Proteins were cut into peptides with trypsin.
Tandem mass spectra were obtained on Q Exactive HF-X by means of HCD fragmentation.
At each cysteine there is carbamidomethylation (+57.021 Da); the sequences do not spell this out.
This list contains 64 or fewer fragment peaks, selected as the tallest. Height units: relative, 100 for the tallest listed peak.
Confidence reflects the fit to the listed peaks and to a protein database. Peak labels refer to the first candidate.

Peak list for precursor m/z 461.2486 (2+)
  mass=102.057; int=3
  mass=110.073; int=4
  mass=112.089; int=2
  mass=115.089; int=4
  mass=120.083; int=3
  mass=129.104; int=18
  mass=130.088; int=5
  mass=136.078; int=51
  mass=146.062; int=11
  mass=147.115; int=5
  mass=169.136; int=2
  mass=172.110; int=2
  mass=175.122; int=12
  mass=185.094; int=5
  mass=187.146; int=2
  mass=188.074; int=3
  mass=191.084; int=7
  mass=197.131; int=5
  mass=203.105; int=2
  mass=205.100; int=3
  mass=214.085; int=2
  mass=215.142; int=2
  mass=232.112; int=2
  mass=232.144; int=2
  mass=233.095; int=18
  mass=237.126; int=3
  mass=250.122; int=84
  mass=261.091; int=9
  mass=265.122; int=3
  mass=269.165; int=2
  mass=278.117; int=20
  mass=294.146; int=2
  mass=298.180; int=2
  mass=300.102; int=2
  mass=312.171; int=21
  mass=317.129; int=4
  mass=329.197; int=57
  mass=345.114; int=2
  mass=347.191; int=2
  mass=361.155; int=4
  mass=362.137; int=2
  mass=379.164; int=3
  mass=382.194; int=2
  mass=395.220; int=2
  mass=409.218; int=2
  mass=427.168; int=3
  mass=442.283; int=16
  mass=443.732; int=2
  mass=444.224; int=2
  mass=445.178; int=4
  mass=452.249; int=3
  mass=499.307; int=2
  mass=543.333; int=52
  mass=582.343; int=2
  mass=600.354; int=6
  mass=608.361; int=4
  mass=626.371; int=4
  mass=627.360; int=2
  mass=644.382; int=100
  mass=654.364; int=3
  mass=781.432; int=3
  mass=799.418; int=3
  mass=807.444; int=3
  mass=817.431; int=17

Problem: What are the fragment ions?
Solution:
* 175.122 = y_1 +R
* 232.144 = y_2 +G
* 329.197 = y_3 +P
* 442.283 = y_4 +I
* 543.333 = y_5 +T
* 644.382 = y_6 +T
* 807.444 = y_7 +Y
* 278.117 = b_2 +NY
* 379.164 = b_3 +T
* 312.171 = y_3-NH3
* 626.371 = y_6-H2O
* 627.360 = y_6-NH3
* 395.220 = y_7-H2O^2
* 261.091 = b_2-NH3
* 361.155 = b_3-H2O
* 362.137 = b_3-NH3
* 250.122 = a_2
* 452.249 = precursor-H2O^2
* 185.094 = int. TT-H2O
* 187.146 = int. TI-CO
* 197.131 = int. TI-H2O
* 203.105 = int. TT
* 215.142 = int. TI
* 237.126 = int. YT-CO
* 265.122 = int. YT
* 112.089 = immonium R-NH3
* 136.078 = immonium Y

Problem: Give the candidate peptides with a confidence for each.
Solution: NYTTIPGR
Confidence in the match: high

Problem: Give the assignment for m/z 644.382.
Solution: m/z 644.382 corresponds to y_6, i.e. the last 6 residues (TTIPGR), charge 1+.

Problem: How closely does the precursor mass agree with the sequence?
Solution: The error is +12.0 ppm, given a calculated m/z of 461.2431.

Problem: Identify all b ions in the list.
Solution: b2 and b3.